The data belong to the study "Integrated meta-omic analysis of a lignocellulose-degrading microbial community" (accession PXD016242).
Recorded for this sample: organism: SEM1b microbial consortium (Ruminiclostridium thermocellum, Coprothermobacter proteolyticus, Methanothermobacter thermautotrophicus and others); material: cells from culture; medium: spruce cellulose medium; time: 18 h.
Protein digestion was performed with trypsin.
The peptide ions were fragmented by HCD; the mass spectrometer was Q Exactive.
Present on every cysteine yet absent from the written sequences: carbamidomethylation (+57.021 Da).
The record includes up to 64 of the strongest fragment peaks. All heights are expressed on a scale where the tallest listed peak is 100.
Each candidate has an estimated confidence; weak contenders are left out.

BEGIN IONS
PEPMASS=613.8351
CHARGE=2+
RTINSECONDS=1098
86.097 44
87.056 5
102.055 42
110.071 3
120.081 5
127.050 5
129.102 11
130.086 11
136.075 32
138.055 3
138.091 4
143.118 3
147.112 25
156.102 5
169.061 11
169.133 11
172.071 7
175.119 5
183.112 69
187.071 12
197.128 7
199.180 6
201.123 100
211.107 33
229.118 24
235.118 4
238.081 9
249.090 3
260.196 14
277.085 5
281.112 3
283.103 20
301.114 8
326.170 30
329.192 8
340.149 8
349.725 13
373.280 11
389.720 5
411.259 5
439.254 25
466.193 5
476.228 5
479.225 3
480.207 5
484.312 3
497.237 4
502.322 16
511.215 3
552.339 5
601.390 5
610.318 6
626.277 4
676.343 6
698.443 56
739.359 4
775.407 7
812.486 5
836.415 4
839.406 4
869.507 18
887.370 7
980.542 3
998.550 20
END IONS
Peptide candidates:
* EVEGNPVEIIK [0.99]
Monoisotopic mass: 1225.6554 Da
Mass error: +0.2 ppm
Neutral mass: 1225.656 Da
Fragment matches: immonium L/I 86.097 | immonium N 87.056 | a1 102.055 | y1-H2O 129.102 | y1-NH3 130.086 | y1 147.112 | internal EG-H2O 169.061 | internal PV-CO 169.133 | internal GN 172.071 | internal EG 187.071 | internal PV 197.128 | a2 201.123 | b2-H2O 211.107 | b2 229.118 | y2 260.196 | internal EGN-H2O 283.103 | internal EGN 301.114 | internal PVE 326.170 | b3-H2O 340.149 | y6(2+) 349.725 | y3 373.280 | internal PVEI 439.254 | y4-H2O 484.312 | y4 502.322 | b5-H2O 511.215 | internal PVEII 552.339 | y5 601.390 | b6 626.277 | y6 698.443 | y7 812.486 | y8 869.507 | y9-H2O 980.542 | y9 998.550